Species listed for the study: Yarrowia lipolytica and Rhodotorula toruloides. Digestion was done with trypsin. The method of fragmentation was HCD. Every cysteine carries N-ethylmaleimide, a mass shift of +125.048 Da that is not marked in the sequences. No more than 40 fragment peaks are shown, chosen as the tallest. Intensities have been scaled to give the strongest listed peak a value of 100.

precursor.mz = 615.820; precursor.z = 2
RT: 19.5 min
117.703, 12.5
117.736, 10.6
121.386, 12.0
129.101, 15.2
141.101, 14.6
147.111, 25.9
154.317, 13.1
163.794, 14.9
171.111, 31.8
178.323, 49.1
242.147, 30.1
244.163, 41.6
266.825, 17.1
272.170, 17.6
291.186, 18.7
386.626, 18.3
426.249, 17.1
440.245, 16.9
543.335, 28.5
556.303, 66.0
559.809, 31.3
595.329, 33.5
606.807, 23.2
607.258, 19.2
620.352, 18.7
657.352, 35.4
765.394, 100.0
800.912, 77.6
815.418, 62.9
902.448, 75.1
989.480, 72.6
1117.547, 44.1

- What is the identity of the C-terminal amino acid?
  Lysine, i.e. K.

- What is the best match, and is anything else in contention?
  LGASSGTTPSPQK - confident, 98%

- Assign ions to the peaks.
  y(9) at 902.448 | y(10) at 989.480 | y(5) at 556.303 | y(8) at 815.418 | y(12) at 1117.547 | y(6) at 657.352 | b(2) at 171.111 | b(3) at 242.147 | y(1) at 147.111 | prec-H2O++ at 606.807 | y(1)-H2O at 129.101